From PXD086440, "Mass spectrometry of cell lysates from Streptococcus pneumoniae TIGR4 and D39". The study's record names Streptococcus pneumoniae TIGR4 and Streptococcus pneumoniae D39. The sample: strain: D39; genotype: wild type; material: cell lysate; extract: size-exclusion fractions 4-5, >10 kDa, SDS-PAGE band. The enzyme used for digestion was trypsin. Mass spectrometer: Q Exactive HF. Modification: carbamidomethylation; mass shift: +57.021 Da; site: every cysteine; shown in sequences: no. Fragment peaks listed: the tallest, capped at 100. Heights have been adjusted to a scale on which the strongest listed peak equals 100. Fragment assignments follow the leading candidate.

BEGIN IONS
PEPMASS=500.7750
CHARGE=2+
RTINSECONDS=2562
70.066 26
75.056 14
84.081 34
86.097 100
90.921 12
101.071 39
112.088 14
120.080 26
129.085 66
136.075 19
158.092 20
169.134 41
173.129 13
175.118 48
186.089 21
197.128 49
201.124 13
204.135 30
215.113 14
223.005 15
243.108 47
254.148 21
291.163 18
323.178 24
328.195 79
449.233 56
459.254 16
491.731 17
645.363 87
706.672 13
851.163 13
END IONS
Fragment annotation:
- 204.135: y2
- 291.163: y3
- 449.233: y5
- 645.363: y7
- 323.178: y7^2
- 186.089: b3
- 243.108: b4
- 101.071: a2
- 158.092: a3
- 215.113: a4
- 169.134: internal-PV-CO
- 197.128: internal-PV
- 254.148: internal-PVG
- 70.066: immonium P
- 84.081: immonium K-NH3
- 86.097: immonium L/I
Likeliest peptide: GAGGLPVGTSGK (0.99)
Modifications: none | Share of listed intensity explained: 62% | Cleavages seen: 6 of 11 | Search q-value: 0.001 | From protein: Probable tRNA sulfurtransferase (thiI, Q04L36) | Order taken from the database: G1-G3, P6-V7, G8-T9, G11-K12